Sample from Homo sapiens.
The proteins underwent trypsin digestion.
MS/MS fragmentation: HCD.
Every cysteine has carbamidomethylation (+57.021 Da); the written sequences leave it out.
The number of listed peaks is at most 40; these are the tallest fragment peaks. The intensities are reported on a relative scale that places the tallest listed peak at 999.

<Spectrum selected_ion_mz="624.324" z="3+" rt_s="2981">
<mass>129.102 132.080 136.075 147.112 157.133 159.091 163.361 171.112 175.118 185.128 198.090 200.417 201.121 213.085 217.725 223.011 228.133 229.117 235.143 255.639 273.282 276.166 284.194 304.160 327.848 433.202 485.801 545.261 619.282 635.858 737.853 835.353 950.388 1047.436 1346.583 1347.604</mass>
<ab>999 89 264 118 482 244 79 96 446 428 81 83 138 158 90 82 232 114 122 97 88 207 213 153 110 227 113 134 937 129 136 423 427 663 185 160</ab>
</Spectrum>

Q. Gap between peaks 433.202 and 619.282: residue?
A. The interval measures 186.080 and matches tryptophan (W), residue mass 186.079.

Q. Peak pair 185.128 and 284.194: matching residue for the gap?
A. The step is 99.066; valine (V) has residue mass 99.068 and matches it.

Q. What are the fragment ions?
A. 157.133 [a2], 159.091 [W immonium], 171.112 [internal AV], 175.118 [y1], 185.128 [b2], 213.085 [internal PD], 284.194 [b3], 304.160 [y2], 433.202 [y3], 619.282 [y4], 835.353 [y6], 950.388 [y7], 1047.436 [y8], 1346.583 [y11]

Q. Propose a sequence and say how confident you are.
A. LAVLKGLEPDTDWEER [0.99]

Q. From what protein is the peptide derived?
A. Aquaporin-2 (AQP2, P41181), residues 234 to 249.

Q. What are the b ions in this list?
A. b2 and b3.

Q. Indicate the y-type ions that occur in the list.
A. y1, y2, y3, y4, y6, y7, y8 and y11.